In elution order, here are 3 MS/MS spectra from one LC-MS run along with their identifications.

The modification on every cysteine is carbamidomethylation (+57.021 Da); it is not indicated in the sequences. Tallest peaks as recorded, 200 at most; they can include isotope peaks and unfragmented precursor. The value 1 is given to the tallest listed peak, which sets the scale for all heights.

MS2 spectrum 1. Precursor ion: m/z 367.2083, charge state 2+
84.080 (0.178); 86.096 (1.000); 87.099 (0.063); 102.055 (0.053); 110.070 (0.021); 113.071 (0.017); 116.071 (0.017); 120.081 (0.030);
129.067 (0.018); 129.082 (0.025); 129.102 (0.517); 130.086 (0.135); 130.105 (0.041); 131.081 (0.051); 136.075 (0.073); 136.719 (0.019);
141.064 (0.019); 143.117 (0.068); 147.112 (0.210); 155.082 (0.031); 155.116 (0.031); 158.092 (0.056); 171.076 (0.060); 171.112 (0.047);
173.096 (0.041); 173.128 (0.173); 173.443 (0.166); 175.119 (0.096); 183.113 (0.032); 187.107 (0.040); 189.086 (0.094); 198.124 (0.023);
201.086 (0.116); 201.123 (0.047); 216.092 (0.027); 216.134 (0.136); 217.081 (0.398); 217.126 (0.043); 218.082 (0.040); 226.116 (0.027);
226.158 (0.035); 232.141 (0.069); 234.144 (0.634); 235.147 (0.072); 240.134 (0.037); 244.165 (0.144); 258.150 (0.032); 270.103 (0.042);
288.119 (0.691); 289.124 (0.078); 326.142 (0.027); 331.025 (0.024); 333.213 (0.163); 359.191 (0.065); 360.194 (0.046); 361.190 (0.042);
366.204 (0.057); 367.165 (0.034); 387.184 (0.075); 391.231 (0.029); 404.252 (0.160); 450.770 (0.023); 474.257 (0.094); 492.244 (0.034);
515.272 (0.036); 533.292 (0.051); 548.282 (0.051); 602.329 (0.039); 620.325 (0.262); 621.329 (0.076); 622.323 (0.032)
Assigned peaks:
y1	147.112
y2	234.144
y3	333.213
y4	404.252
y5	533.292
y6	620.325
b2	201.123
y1-H2O	129.102
y1-NH3	130.086
y2-H2O	216.134
b2-H2O	183.113
a2	173.128
int(AV-CO)	143.117
int(AV)	171.112
int(VS)	187.107
int(SE-CO)	189.086
int(EA)	201.086
int(SE)	217.081
int(SEA)	288.119
int(SEAV)	387.184
immonium K-NH3	84.080
immonium L/I	86.096
immonium E	102.055
immonium L/I iso1	87.099
y1-H2O iso1	130.105
int(SE) iso1	218.082
y2 iso1	235.147
int(SEA) iso1	289.124
y6 iso1	621.329
Call: ISEAVSK
Match confidence: fairly confident
Mass error: +0.4 ppm
Measured neutral mass: 732.402 Da
Order not shown by the fragments: none

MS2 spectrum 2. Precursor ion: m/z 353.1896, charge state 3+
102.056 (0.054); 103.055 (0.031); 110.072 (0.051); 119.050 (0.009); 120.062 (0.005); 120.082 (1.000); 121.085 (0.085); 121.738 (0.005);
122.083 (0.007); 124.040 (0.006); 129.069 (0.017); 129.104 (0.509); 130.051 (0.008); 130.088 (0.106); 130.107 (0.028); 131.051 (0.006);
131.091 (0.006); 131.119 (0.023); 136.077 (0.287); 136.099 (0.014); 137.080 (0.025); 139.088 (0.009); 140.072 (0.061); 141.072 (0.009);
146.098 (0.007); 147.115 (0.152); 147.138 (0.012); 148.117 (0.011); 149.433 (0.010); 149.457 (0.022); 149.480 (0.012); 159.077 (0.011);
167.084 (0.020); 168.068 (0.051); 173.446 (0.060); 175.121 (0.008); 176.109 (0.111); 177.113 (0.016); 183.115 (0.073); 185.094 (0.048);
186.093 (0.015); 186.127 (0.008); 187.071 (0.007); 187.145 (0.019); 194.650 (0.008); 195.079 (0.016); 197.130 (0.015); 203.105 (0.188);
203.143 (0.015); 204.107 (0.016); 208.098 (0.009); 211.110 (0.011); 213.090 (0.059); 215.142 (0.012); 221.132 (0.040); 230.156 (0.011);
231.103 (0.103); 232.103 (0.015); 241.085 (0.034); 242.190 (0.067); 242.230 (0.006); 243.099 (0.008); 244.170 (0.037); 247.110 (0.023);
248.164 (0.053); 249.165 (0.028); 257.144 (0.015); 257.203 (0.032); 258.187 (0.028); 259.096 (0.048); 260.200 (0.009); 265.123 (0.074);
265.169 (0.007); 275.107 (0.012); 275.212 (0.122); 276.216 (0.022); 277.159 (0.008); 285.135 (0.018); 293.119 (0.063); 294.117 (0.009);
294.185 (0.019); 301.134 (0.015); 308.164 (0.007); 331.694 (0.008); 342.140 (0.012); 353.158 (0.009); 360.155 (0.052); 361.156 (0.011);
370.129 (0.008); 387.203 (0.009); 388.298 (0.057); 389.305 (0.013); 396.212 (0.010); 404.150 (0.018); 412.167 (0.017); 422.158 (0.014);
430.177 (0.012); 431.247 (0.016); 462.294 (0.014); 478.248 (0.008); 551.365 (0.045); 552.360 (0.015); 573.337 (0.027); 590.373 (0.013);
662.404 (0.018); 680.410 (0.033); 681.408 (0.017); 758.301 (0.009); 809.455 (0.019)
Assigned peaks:
y1	147.115
y2	275.212
y3	388.298
y3²⁺	194.650
y4	551.365
y5	680.410
y6	809.455
y1-H2O	129.104
y1-NH3	130.088
y2-H2O	257.203
y2-NH3	258.187
y5-H2O	662.404
a2	221.132
int(TE-CO)	203.105
int(TE-H2O)	213.090
int(TE)	231.103
int(EE-H2O)	241.085
int(LK)	242.190
int(YL-CO)	249.165
int(EE)	259.096
int(EY-CO)	265.123
int(EY-H2O)	275.107
int(YL)	277.159
int(EY)	293.119
immonium E	102.056
immonium F	120.082
immonium Y	136.077
immonium F iso1	121.085
y1-H2O iso1	130.107
y1-NH3 iso1	131.091
immonium Y iso1	137.080
y1 iso1	148.117
int(TE-CO) iso1	204.107
y2 iso1	276.216
y3 iso1	389.305
y5 iso1	681.408
Call: FTEEYLKK
Match confidence: fairly confident
Mass error: -2.1 ppm
Measured neutral mass: 1056.547 Da
Order not shown by the fragments: F1-T2

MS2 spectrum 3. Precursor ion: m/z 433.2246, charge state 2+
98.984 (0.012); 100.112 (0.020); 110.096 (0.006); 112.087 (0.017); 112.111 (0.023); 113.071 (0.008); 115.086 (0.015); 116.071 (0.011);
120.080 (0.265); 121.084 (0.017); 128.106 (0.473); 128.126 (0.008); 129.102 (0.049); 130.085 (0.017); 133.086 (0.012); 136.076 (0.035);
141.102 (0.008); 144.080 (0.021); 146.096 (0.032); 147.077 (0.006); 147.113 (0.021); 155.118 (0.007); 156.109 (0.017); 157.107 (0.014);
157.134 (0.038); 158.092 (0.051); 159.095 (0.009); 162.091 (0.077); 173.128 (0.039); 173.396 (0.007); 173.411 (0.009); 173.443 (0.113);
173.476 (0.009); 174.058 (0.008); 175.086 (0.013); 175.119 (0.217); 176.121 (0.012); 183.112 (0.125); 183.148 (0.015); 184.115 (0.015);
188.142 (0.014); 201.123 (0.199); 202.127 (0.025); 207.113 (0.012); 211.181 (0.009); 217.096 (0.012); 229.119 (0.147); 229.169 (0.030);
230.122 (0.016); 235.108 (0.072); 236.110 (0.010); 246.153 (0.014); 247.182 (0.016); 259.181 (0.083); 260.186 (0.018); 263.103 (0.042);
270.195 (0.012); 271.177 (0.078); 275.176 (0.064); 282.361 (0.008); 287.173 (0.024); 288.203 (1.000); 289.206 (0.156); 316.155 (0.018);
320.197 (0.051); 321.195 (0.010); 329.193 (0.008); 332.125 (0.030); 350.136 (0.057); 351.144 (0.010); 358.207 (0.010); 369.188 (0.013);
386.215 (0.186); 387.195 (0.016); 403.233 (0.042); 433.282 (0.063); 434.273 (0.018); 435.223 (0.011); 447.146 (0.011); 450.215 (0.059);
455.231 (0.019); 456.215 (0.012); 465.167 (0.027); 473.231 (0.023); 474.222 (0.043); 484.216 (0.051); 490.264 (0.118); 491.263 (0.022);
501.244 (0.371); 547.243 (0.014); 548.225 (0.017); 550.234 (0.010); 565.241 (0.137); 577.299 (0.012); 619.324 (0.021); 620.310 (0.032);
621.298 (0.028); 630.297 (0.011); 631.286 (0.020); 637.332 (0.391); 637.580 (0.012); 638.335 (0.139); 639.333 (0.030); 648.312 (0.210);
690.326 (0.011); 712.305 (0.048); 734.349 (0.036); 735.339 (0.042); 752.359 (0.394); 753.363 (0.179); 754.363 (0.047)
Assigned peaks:
y1	175.119
y2	288.203
y3	403.233
y4	490.264
y5	637.332
y6	752.359
b2	229.119
y1-H2O	157.107
y1-NH3	158.092
y2-H2O	270.195
y2-NH3	271.177
y5-H2O	619.324
y5-NH3	620.310
y6-H2O	734.349
y6-NH3	735.339
a2	201.123
int(FS-CO)	207.113
int(FS-H2O)	217.096
int(FS)	235.108
int(DF)	263.103
int(DFS-H2O)	332.125
int(DFS)	350.136
immonium R-NH3	112.087
immonium F	120.080
immonium F iso1	121.084
y1-NH3 iso1	159.095
y1 iso1	176.121
a2 iso1	202.127
b2 iso1	230.122
int(FS) iso1	236.110
y2 iso1	289.206
y4 iso1	491.263
y5 iso1	638.335
y5 iso2	639.333
y6 iso1	753.363
y6 iso2	754.363
Call: IDFSDLR
Match confidence: fairly confident
Mass error: +0.6 ppm
Measured neutral mass: 864.435 Da
Order not shown by the fragments: none

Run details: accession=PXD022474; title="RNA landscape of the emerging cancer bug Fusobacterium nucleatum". Sampled organism(s): Fusobacterium nucleatum subsp. nucleatum ATCC 23726. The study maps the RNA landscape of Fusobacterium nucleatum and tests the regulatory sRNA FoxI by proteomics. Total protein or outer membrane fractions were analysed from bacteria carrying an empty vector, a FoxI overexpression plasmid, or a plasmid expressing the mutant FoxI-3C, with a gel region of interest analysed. Protein digestion was performed with trypsin. Mass spectrometer Orbitrap Fusion, fragmentation HCD.